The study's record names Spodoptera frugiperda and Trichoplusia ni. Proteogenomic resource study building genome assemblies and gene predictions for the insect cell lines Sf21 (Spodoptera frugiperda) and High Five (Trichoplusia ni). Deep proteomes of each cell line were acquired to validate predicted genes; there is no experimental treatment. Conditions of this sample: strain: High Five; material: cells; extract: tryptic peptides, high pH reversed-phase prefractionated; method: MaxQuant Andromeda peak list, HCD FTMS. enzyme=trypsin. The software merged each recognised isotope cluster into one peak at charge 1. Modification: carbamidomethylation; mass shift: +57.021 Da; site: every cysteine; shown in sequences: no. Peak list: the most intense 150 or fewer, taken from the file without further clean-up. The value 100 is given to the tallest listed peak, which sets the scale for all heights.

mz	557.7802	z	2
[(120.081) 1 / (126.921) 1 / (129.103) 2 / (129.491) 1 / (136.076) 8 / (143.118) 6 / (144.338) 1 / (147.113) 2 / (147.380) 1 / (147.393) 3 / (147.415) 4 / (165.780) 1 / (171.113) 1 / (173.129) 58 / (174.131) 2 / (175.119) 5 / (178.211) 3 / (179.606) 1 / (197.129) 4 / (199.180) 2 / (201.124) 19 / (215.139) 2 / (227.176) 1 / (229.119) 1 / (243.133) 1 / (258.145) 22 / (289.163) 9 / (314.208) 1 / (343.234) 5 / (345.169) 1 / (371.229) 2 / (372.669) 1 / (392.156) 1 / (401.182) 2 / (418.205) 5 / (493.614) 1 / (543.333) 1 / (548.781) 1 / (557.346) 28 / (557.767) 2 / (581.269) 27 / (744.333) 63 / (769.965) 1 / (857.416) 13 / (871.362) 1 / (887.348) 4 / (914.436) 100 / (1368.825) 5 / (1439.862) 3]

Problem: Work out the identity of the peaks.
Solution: 175.119 is y1, 289.163 is y2, 418.205 is y3, 581.269 is y4, 744.333 is y5, 372.669 is y5++, 857.416 is y6, 914.436 is y7, 201.124 is b2, 258.145 is b3, 371.229 is b4, 401.182 is y3-NH3, 173.129 is a2, 343.234 is a4, 548.781 is prec-H2O++, 143.118 is LG-CO internal, 171.113 is LG internal, 136.076 is immonium Y, 174.131 is a2 iso1

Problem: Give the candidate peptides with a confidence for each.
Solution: {"SLGLYYENR": "99%"}

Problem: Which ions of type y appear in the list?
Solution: y1, y2, y3, y4, y5, y6 and y7.